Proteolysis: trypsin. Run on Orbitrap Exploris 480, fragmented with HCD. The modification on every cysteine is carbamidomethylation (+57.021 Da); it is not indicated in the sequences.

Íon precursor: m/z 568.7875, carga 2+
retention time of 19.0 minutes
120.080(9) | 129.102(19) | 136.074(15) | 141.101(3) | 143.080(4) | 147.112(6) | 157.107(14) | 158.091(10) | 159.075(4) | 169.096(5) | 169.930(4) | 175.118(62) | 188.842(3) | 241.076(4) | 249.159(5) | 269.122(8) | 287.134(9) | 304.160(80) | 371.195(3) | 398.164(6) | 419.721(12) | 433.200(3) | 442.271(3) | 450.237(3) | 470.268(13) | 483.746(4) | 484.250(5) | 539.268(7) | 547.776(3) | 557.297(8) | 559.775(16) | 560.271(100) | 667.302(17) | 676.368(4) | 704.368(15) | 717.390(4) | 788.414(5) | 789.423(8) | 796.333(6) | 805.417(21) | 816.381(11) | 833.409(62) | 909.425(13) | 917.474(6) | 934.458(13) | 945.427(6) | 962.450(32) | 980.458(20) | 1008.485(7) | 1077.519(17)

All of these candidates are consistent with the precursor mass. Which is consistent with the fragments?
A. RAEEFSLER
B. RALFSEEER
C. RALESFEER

Best fit: C
Count the b and y ions that match: 6 for A, 9 for B and 12 for C.

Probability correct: 0.99
Matched peaks: 120.080 immonium F, 157.107 y1-H2O, 158.091 y1-NH3, 175.118 y1, 287.134 y2-NH3, 304.160 y2, 433.200 y3, 442.271 a4, 470.268 b4, 557.297 b5, 559.775 p-H2O++, 560.271 p-NH3++, 667.302 y5, 676.368 a6, 704.368 b6, 796.333 y6, 805.417 a7, 816.381 b7-NH3, 833.409 b7, 909.425 y7, 934.458 a8, 945.427 b8-NH3, 962.450 b8, 980.458 y8